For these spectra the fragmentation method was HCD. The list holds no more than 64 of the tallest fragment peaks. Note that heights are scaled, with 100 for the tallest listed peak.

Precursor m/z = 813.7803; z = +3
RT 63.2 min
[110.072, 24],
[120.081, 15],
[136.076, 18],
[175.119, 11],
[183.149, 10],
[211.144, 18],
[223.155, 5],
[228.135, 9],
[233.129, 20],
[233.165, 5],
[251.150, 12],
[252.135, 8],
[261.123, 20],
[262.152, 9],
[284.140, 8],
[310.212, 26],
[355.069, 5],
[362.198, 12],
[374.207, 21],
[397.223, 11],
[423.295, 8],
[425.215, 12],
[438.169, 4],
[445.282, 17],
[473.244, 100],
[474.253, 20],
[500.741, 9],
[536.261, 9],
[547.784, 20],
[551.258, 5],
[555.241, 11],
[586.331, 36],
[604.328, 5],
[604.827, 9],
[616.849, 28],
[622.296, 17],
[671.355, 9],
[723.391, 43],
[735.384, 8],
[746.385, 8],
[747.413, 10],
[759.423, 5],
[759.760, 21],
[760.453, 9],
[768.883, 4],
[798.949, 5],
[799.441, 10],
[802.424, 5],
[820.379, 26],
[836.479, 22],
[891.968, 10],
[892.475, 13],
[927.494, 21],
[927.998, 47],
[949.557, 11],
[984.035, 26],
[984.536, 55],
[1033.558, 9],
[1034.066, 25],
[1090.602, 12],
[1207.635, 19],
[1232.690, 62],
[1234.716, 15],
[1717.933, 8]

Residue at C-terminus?
R (arginine).

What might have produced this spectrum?
1. YPLVIAGEHNIPWLLHLPGSGR, probability 99%

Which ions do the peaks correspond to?
H immonium (110.072); Y immonium (136.076); y1 (175.119); internal PL-CO (183.149); internal PL (211.144); internal LH-CO (223.155); internal NI (228.135); a2 (233.129); internal LH (251.150); b2 (261.123); internal PW (284.140); internal PLV (310.212); y7++ (362.198); b3 (374.207); internal IPW (397.223); internal PLVI (423.295); y5 (473.244); b10++ (547.784); y6 (586.331); b11++ (604.328); y11++ (616.849); y7 (723.391); y21+++ (759.423); internal PWLLHL (760.453); y14++ (798.949); b14++ (802.424); y8 (836.479); y16++ (891.968); y16++ isotope (892.475); b16++ (927.494); b16++ isotope (927.998); y9 (949.557); b17++ (984.035); b17++ isotope (984.536); y19++ (1033.558); b11 (1207.635); y11 (1232.690)